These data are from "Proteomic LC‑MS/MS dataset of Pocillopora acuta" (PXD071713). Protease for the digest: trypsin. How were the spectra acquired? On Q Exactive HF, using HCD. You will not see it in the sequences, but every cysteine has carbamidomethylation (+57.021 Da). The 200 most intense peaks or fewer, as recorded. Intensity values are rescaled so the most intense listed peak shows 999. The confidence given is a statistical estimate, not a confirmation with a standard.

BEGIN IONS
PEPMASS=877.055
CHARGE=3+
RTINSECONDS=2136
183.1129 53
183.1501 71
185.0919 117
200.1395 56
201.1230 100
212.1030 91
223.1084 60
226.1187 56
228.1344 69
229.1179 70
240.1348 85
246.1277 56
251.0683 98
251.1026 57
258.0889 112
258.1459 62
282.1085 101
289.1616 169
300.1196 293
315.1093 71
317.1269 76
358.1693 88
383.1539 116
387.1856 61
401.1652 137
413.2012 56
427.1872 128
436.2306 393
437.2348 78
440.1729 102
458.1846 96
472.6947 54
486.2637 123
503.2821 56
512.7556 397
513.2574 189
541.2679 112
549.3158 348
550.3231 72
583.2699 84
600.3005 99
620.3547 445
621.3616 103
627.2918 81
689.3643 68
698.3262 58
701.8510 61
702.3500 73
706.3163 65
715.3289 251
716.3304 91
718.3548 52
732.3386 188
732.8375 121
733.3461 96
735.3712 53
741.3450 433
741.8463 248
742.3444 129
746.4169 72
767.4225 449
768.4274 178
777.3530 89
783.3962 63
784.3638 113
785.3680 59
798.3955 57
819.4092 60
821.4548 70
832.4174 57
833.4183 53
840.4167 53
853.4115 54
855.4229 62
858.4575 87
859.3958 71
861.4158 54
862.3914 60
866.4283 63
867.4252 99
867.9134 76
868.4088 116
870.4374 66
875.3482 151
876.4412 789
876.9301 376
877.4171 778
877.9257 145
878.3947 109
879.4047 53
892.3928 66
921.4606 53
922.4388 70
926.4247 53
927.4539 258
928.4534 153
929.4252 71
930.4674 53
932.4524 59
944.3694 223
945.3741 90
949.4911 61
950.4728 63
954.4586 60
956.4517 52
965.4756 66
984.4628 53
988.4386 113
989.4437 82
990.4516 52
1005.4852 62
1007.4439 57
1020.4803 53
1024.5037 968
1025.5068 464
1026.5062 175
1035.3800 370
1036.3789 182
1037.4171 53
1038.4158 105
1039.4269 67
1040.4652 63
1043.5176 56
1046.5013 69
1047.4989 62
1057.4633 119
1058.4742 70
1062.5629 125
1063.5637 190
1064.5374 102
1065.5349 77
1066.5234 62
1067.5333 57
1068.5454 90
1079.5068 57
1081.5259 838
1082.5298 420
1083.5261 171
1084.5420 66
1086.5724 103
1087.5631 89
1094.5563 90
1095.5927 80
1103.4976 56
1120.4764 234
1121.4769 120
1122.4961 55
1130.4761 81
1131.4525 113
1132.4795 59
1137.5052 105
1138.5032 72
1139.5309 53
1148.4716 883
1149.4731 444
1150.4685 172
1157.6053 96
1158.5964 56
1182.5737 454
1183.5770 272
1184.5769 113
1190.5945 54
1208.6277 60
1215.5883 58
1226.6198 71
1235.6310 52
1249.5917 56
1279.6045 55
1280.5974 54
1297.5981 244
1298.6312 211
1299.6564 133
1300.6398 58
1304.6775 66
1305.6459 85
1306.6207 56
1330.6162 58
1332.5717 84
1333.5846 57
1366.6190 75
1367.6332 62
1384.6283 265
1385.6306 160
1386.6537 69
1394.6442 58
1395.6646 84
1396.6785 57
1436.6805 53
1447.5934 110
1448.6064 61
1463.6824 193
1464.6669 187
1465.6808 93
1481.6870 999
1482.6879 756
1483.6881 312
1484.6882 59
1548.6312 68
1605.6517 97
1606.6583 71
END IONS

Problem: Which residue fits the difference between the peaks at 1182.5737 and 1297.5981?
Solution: The match is aspartate (D): gap 115.0244, residue mass 115.0269.

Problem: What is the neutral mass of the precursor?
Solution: Multiplying (m/z − 1.00728) by 3 gives a neutral mass of 2628.143 Da.

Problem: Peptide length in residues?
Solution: 22 residues.

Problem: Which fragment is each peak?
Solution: [(289.1616, "y2 +NR"), (436.2306, "y3 +F"), (549.3158, "y4 +L"), (620.3547, "y5 +A"), (767.4225, "y6 +F"), (927.4539, "y7 +C"), (1024.5037, "y8 +P"), (512.7556, "y8²⁺"), (1081.5259, "y9 +G"), (541.2679, "y9²⁺"), (1182.5737, "y10 +T"), (1297.5981, "y11 +D"), (1384.6283, "y12 +S"), (1481.6870, "y13 +P"), (741.3450, "y13²⁺"), (258.1459, "b2 +KE"), (387.1856, "b3 +E"), (486.2637, "b4 +V"), (600.3005, "b5 +N"), (715.3289, "b6 +D"), (358.1693, "b6²⁺"), (875.3482, "b7 +C"), (1035.3800, "b8 +C"), (1148.4716, "b9 +L"), (1332.5717, "b11 +PS"), (1447.5934, "b12 +D"), (1548.6312, "b13 +T"), (1605.6517, "b14 +G"), (1279.6045, "y11-H2O"), (1366.6190, "y12-H2O"), (1463.6824, "y13-H2O"), (1464.6669, "y13-NH3"), (732.3386, "y13-H2O²⁺"), (240.1348, "b2-H2O"), (185.0919, "b3-H2O²⁺"), (583.2699, "b5-NH3"), (1130.4761, "b9-H2O"), (1131.4525, "b9-NH3"), (1120.4764, "a9"), (201.1230, "internal EV-CO"), (229.1179, "internal EV"), (258.0889, "internal PC"), (282.1085, "internal PSD-H2O"), (300.1196, "internal PSD"), (401.1652, "internal PSDT"), (413.2012, "internal LPSD"), (437.2348, "y3 M+1"), (513.2574, "y8²⁺ M+1"), (550.3231, "y4 M+1"), (621.3616, "y5 M+1"), (716.3304, "b6 M+1"), (732.8375, "y13-H2O²⁺ M+1"), (741.8463, "y13²⁺ M+1"), (742.3444, "y13²⁺ M+2"), (768.4274, "y6 M+1"), (928.4534, "y7 M+1"), (1025.5068, "y8 M+1"), (1026.5062, "y8 M+2"), (1036.3789, "b8 M+1"), (1082.5298, "y9 M+1"), (1083.5261, "y9 M+2"), (1121.4769, "a9 M+1"), (1149.4731, "b9 M+1"), (1150.4685, "b9 M+2"), (1183.5770, "y10 M+1"), (1184.5769, "y10 M+2"), (1280.5974, "y11-H2O M+1"), (1333.5846, "b11 M+1"), (1367.6332, "y12-H2O M+1"), (1385.6306, "y12 M+1"), (1448.6064, "b12 M+1"), (1465.6808, "y13-NH3 M+1"), (1482.6879, "y13 M+1"), (1483.6881, "y13 M+2"), (1484.6882, "y13 M+3"), (1606.6583, "b14 M+1")]

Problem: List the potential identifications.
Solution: KEEVNDCCLPSDTGPCFALFNR
Probability: 0.99
Could also be: -

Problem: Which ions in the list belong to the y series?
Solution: y2, y3, y4, y5, y6, y7, y8, y9, y10, y11, y12 and y13.